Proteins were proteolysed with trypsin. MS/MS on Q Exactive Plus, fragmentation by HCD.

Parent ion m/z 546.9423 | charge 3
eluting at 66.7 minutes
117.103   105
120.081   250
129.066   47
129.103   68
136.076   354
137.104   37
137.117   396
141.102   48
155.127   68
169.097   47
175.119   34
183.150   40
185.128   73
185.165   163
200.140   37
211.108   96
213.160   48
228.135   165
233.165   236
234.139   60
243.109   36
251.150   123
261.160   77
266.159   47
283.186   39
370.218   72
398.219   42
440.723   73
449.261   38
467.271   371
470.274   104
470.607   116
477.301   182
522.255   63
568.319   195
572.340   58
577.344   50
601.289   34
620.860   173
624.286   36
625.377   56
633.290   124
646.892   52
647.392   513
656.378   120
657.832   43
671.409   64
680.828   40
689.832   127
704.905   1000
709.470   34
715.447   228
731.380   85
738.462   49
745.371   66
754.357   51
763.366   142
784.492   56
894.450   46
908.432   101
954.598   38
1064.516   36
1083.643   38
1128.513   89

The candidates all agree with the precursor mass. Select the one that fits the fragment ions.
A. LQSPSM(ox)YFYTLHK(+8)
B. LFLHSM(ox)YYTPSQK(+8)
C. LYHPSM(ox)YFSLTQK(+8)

B, i.e. LFLHSM(ox)YYTPSQK(+8).

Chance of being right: 0.99
Ions assigned:
Imm-F: 120.081
Imm-Y: 136.076
y1-H2O: 137.117
y1: 155.127
a2: 233.165
y4 2+: 234.139
b2: 261.160
y2-NH3: 266.159
y2: 283.186
y3: 370.218
int FLH: 398.219
y4-H2O: 449.261
y4: 467.271
y5: 568.319
y10-CH4SO 2+: 601.289
y10-H2O 2+: 624.286
y10 2+: 633.290
y11-CH4SO 2+: 657.832
y11-H2O 2+: 680.828
y11 2+: 689.832
y6: 731.380
b6: 745.371
y12-H2O 2+: 754.357
y12 2+: 763.366
y7: 894.450
b7: 908.432
y9-CH4SO: 1064.516
y9: 1128.513